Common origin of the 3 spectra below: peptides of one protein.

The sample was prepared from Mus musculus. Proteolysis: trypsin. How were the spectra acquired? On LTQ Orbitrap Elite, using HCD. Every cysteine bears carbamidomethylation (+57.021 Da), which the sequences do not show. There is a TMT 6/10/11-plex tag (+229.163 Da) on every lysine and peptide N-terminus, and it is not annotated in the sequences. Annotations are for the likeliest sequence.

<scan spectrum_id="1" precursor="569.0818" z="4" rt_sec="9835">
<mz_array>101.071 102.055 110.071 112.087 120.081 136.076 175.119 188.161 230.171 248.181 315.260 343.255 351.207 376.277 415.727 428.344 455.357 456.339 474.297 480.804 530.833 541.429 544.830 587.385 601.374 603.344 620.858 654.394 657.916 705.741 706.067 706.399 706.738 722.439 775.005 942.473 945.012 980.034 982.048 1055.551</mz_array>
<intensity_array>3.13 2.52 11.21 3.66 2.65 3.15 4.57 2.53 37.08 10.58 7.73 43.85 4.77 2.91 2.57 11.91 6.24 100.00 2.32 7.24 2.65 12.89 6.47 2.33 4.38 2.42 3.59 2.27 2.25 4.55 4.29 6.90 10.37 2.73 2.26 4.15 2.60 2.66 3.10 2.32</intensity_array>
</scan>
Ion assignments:
ion	m/z
y1 +R	175.119
y5++	351.207
y6++ +E	415.727
b1 +I	343.255
b2 +M	474.297
b3 +E	603.344
b4++ +K	480.804
b5++ +Q	544.830
b6++ +L	601.374
b7++ +L	657.916
b8++ +E	722.439
y7-NH3	942.473
y8-NH3	1055.551
a1	315.260
Q immonium	101.071
E immonium	102.055
R-NH3 immonium	112.087
whole tag	230.171
Interpretation: IMEKQLLEELERQR
How sure: high, 99%

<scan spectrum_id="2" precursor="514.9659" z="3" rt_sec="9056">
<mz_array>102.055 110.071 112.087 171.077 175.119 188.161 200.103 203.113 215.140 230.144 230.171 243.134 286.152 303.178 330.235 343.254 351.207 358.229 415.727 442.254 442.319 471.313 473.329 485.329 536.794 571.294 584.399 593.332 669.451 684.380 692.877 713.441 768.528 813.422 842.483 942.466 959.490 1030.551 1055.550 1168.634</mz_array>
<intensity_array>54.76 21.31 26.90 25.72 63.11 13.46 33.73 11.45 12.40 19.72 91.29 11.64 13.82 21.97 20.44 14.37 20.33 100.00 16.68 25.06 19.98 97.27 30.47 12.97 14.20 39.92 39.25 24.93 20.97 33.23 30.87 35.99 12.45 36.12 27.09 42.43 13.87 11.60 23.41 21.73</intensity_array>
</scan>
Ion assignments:
ion	m/z
y1 +R	175.119
y2 +Q	303.178
y3++ +R	230.144
y5++ +LE	351.207
y6++ +E	415.727
y7 +E	959.490
y8++ +L	536.794
y9++ +L	593.332
b1 +Q	358.229
b2 +L	471.313
b3 +L	584.399
b4 +E	713.441
b5 +E	842.483
y2-NH3	286.152
y3-NH3	442.254
y4-NH3	571.294
y5-NH3	684.380
y6-NH3	813.422
y7-NH3	942.466
y8-NH3	1055.550
y9-NH3	1168.634
a1	330.235
int(LE-CO)	215.140
int(LE)	243.134
E immonium	102.055
R-NH3 immonium	112.087
whole tag	230.171
Interpretation: QLLEELERQR
How sure: high, 99%

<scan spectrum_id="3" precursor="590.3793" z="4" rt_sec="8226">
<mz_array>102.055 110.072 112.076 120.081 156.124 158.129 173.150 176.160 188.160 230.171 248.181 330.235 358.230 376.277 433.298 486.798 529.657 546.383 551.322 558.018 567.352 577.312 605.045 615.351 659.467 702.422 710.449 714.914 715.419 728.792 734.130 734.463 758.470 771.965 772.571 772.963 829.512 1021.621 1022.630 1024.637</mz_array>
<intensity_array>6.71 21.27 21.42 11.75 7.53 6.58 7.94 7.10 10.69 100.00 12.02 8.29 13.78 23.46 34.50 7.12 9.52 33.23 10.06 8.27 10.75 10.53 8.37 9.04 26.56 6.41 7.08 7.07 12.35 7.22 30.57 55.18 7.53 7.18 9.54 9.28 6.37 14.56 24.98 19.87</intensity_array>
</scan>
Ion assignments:
ion	m/z
y1 +K	376.277
y2 +G	433.298
y3 +L	546.383
y4 +I	659.467
y4++	330.235
b1 +Q	358.230
b4++ +QKE	486.798
b5++ +E	551.322
b6++ +Q	615.351
b7+++ +K	529.657
b8+++ +I	567.352
b9+++ +I	605.045
E immonium	102.055
whole tag	230.171
Interpretation: QQKEEQKIILGK
How sure: high, 99%

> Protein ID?
Arginine and glutamate-rich protein 1 (Arglu1, Q3UL36).

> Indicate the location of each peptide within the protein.
IMEKQLLEELERQR (165-178), QLLEELERQR (169-178), QQKEEQKIILGK (245-256).

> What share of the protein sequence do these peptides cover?
Residue count: 26 covered of 271 total (10%).